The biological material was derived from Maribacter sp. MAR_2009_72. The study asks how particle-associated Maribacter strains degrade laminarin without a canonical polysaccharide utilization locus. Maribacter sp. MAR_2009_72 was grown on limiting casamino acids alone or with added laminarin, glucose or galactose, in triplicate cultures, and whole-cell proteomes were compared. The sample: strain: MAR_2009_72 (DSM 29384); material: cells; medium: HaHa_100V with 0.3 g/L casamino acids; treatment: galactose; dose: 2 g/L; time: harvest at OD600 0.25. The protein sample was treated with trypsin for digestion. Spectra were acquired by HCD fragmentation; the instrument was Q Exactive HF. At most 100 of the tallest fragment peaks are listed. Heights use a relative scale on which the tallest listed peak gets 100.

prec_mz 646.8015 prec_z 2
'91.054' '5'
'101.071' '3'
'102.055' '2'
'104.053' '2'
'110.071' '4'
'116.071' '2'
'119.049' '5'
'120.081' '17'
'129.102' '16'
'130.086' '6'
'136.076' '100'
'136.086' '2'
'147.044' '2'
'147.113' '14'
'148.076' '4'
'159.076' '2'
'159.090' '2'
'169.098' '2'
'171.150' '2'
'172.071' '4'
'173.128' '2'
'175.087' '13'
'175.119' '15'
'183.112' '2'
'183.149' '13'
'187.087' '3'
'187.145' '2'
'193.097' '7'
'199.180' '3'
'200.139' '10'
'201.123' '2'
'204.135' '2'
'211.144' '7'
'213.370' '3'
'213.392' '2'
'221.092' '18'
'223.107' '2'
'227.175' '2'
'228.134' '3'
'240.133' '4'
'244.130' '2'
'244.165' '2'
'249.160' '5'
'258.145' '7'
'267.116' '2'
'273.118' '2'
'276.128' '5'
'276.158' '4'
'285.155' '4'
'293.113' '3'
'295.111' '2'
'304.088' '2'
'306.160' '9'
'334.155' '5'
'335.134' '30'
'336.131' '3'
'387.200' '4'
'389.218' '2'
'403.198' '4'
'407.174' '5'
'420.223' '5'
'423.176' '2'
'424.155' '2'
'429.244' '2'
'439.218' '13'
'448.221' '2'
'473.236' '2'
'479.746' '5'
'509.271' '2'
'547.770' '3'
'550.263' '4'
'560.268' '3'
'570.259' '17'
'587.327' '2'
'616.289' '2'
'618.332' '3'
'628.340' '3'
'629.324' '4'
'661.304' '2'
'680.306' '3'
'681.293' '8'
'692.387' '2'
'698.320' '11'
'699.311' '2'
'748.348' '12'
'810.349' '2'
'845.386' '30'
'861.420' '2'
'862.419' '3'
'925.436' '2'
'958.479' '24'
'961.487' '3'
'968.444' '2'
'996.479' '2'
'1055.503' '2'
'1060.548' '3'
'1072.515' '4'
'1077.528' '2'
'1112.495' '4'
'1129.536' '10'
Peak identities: 147.113 = y1 +K | 276.158 = y2 +E | 439.218 = y3 +Y | 570.259 = y4 +M | 698.320 = y5 +Q | 845.386 = y6 +F | 958.479 = y7 +L | 479.746 = y7++ | 1072.515 = y8 +N | 1129.536 = y9 +G | 221.092 = b2 +YG | 335.134 = b3 +N | 448.221 = b4 +L | 129.102 = y1-H2O | 130.086 = y1-NH3 | 258.145 = y2-H2O | 680.306 = y5-H2O | 681.293 = y5-NH3 | 1112.495 = y9-NH3 | 193.097 = a2 | 420.223 = a4 | 172.071 = int GN | 200.139 = int NL-CO | 228.134 = int NL | 267.116 = int MY-CO | 285.155 = int GNL | 293.113 = int YE | 295.111 = int MY | 389.218 = int LFQ | 407.174 = int FQM | 424.155 = int MYE | 101.071 = immonium Q | 102.055 = immonium E | 104.053 = immonium M | 120.081 = immonium F | 136.076 = immonium Y
Candidate sequences:
1) YGNLFQMYEK | high, 99%
Modified residues: none
Formula: C60H85N13O17S
Intensity explained: 64%
Backbone bonds with an ion: 9 of 9
Stretches of unproven order: none